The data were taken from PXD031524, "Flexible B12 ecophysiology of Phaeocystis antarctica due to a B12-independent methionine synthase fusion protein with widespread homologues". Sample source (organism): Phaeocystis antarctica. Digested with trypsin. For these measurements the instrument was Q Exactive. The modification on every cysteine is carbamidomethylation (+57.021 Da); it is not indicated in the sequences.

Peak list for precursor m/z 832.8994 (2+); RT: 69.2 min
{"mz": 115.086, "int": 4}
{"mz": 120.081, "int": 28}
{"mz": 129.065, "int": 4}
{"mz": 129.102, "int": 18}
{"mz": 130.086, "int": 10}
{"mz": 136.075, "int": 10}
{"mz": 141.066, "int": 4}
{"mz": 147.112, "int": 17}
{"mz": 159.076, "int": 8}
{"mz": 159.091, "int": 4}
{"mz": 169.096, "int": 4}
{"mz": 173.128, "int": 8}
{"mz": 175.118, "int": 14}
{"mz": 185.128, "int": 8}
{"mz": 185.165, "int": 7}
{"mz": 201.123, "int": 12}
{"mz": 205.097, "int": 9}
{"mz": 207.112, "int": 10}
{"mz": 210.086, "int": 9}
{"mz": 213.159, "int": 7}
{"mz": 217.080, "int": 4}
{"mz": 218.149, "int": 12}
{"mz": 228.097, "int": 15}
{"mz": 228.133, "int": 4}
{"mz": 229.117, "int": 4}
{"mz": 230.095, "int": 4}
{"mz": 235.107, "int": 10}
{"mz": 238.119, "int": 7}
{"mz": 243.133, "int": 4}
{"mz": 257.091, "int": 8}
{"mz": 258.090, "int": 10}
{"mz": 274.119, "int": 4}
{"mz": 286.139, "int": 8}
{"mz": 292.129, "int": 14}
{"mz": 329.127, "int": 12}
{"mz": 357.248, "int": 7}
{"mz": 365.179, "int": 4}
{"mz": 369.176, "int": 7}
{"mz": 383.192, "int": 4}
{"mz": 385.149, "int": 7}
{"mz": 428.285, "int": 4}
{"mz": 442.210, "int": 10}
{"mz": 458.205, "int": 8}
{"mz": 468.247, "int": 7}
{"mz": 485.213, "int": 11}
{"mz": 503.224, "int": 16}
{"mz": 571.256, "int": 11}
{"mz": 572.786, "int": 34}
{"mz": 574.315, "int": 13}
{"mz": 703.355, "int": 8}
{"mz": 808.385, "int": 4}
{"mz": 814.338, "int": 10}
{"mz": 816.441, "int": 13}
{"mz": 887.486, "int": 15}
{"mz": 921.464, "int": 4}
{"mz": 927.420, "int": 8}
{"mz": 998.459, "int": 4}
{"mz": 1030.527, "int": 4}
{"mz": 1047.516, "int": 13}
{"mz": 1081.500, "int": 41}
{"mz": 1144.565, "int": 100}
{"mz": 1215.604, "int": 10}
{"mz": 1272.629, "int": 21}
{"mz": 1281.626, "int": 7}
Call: GTSFGAPCALENELAK
Match probability: 0.99
Competing matches: -
Modifications: only the fixed ones
Mass error: -2.0 ppm
Share of listed intensity explained: 67%
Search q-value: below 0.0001
From protein: glutamate-1-semialdehyde 2,1-aminomutase (PANT1444_LOCUS16460, A0A7S0F5C6)
Protein's organism: Phaeocystis antarctica
Fragment assignments: 1144.565: y10, 572.786: y10^2+, 120.081: imm. F, 1272.629: y12, 129.102: y1-H2O, 147.112: y1, 503.224: b6-H2O, 887.486: y8, 228.097: b3-H2O, 292.129: int SFG, 1047.516: y9, 816.441: y7, 574.315: y5, 218.149: y2, 201.123: y2-NH3, 329.127: int APC, 571.256: int PCALE, 1215.604: y11, 258.090: int PC, 130.086: y1-NH3, 235.107: int SF, 442.210: int PCAL, 207.112: int SF-CO, 205.097: int FG, 703.355: y6, 159.076: b2, 185.128: int AL, 169.096: int AP, 141.066: b2-H2O, 274.119: int SFG-H2O, 230.095: int PC-CO, 243.133: int LE, 129.065: int GA